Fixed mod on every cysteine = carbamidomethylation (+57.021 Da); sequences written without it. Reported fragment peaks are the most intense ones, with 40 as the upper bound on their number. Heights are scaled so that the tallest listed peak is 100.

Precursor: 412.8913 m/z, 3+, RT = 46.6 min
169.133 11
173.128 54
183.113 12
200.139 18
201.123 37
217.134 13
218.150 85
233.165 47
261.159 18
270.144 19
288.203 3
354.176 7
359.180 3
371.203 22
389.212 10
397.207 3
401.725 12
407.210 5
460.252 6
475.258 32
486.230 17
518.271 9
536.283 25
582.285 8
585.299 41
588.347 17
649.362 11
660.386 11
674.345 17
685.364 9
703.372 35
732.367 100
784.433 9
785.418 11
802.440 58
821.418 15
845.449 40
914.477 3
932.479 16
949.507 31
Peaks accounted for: 218.150 y2+; 588.347 y5+; 703.372 y6+; 802.440 y7+; 401.725 y7++; 949.507 y8+; 475.258 y8++; 200.139 y2-H2O+; 201.123 y2-NH3+; 685.364 y6-H2O+; 784.433 y7-H2O+; 785.418 y7-NH3+; 932.479 y8-NH3+; 270.144 b3-H2O+; 233.165 internal LF-CO; 261.159 internal LF; 371.203 internal VDR; 486.230 internal DRVD; 518.271 internal FVDR
Sequence: SSLFVDRVDAK (very high)
Chemical formula: C54H89N15O18
Matched intensity: 56%
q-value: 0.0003
Protein: Alpha-2-macroglobulin (LOC106580921, A0A1S3NRT6)
Order not shown by the fragments: S1-L3, R7-D9, A10-K11

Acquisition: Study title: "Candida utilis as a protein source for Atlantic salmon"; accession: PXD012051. Biological source: Salmo salar. Conditions of this sample: material: blood plasma. The digesting enzyme was trypsin. The mass spectrometer was Q Exactive.